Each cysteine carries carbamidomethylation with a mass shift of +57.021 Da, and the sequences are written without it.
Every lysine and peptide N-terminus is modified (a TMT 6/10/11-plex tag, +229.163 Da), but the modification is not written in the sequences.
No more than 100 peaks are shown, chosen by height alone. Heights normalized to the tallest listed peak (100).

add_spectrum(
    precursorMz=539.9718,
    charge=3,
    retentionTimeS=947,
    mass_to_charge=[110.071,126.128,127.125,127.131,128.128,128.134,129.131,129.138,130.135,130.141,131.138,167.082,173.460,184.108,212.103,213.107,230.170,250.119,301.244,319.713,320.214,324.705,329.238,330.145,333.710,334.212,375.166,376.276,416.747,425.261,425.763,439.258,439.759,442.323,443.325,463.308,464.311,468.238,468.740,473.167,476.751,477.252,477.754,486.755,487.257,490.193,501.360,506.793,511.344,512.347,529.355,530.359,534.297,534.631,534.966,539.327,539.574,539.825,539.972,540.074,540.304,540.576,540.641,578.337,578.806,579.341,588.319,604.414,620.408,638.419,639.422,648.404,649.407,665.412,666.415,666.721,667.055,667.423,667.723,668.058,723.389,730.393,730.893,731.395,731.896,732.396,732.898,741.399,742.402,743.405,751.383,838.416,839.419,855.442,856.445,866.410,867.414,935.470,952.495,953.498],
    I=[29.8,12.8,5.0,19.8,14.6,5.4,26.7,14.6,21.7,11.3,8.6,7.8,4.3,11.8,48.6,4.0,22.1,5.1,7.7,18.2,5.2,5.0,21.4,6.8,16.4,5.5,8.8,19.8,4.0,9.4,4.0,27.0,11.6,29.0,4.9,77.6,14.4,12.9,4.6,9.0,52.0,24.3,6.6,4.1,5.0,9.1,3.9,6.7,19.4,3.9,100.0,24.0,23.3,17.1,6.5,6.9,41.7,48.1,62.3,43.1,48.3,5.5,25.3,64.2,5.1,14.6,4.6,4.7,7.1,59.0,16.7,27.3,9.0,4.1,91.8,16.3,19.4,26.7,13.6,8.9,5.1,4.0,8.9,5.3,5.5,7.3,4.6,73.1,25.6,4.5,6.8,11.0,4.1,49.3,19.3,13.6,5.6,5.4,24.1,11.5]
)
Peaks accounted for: 376.276 [y1], 463.308 [y2], 578.337 [y3], 741.399 [y4], 855.442 [y5], 952.495 [y6], 476.751 [y6++], 329.238 [b1], 442.323 [b2], 529.355 [b3], 666.415 [b4], 333.710 [b4++], 439.258 [b6++], 723.389 [y4-H2O], 838.416 [y5-NH3], 935.470 [y6-NH3], 468.238 [y6-NH3++], 511.344 [b3-H2O], 648.404 [b4-H2O], 324.705 [b4-H2O++], 301.244 [a1], 501.360 [a3], 638.419 [a4], 534.297 [precursor-NH3+++], 539.972 [precursor+++], 184.108 [PN-CO internal], 212.103 [PN internal], 375.166 [PNY internal], 490.193 [PNYD internal], 110.071 [H immonium], 230.170 [intact tag], 126.128 [reporter ion], 127.125 [reporter ion], 127.131 [reporter ion], 128.128 [reporter ion], 128.134 [reporter ion], 129.131 [reporter ion], 129.138 [reporter ion], 130.135 [reporter ion], 130.141 [reporter ion], 131.138 [reporter ion], 213.107 [PN internal isotope], 334.212 [b4++ isotope], 439.759 [b6++ isotope], 443.325 [b2 isotope], 464.311 [y2 isotope], 468.740 [y6-NH3++ isotope], 477.252 [y6++ isotope], 477.754 [y6++ 2nd isotope], 512.347 [b3-H2O isotope], 530.359 [b3 isotope], 534.631 [precursor-NH3+++ isotope], 534.966 [precursor-NH3+++ 2nd isotope], 540.304 [precursor+++ isotope], 540.641 [precursor+++ 2nd isotope], 579.341 [y3 isotope], 639.422 [a4 isotope], 649.407 [b4-H2O isotope], 667.423 [b4 isotope], 742.402 [y4 isotope], 743.405 [y4 2nd isotope], 839.419 [y5-NH3 isotope], 856.445 [y5 isotope], 953.498 [y6 isotope]
Peptide matches: {"VISHPNYDSK": "firm"}
Molecular formula: C67[13C]8H118N16[15N]2O21; Mass error: +0.5 ppm; Explained intensity: 80%; Cleavages seen: 9 of 9; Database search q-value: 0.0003; Protein: Transmembrane protease serine 2 (TMPRSS2, O15393); Protein positions: 331-340; Measured neutral mass: 1616.894 Da; Residues the ladder does not order: none

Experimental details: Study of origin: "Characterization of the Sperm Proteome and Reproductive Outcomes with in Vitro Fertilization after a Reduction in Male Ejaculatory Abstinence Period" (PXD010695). The sample was taken from Homo sapiens. Experimental condition: material: sperm from semen; clinical group: normal. The peptides come from proteins digested with trypsin. The instrument in this experiment was Orbitrap Fusion; ions were fragmented by HCD.